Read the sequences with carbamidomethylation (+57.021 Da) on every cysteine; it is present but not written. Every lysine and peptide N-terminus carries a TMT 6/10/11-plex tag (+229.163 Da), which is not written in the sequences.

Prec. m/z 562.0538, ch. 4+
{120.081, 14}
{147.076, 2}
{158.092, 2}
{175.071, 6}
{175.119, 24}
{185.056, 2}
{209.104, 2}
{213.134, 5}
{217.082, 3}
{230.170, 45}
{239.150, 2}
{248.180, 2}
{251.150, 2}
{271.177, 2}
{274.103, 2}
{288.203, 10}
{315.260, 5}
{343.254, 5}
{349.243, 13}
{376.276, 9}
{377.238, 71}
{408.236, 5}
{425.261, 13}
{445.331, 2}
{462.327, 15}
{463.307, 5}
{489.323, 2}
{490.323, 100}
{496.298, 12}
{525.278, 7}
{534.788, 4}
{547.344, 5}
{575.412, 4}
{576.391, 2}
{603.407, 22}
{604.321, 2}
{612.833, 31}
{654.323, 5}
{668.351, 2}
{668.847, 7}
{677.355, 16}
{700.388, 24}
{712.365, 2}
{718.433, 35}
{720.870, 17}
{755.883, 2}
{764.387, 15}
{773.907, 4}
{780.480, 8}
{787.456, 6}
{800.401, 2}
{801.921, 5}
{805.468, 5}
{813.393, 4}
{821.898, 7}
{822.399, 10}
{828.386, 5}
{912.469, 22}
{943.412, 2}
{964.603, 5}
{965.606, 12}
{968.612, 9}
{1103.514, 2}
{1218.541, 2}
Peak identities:
175.119 y1
288.203 y2
425.261 y3
213.134 y3(2+)
496.298 y4
700.388 y6
912.469 y8
534.788 y9(2+)
612.833 y11(2+)
677.355 y12(2+)
720.870 y13(2+)
764.387 y14(2+)
821.898 y15(2+)
377.238 b1
490.323 b2
603.407 b3
718.433 b4
805.468 b5
801.921 b13(2+)
158.092 y1-NH3
271.177 y2-NH3
408.236 y3-NH3
604.321 y11-NH3(2+)
668.351 y12-H2O(2+)
668.847 y12-NH3(2+)
813.393 y15-NH3(2+)
787.456 b5-H2O
349.243 a1
462.327 a2
575.412 a3
147.076 internal SS-CO
175.071 internal SS
209.104 internal AH
217.082 internal SE
251.150 internal HI
274.103 internal SEG
120.081 immonium F
230.170 cleaved tag
822.399 y15(2+) M+1
Interpretation: FLIDSSEGVRPDGFAHIR
P(correct): 0.99
Runners-up: -
Molecular formula: C98[13C]4H158N27[15N]O29
Precursor error: +0.3 ppm
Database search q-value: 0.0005
From protein: Collagen alpha-3(VI) chain (COL6A3, P12111)
Position in protein: 1439-1456
Neutral mass: 2244.186 Da
Termini: one end was not made by the enzyme

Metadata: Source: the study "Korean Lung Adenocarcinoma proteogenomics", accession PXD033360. Sample from Homo sapiens. Sample conditions: material: lung tissue; clinical group: never-smoker lung adenocarcinoma without EGFR or ALK alteration; extract: tryptic peptides, high-pH reversed-phase fraction, global proteome; fraction: 8. The sample was digested using trypsin. Acquisition details: instrument Q Exactive, fragmentation HCD.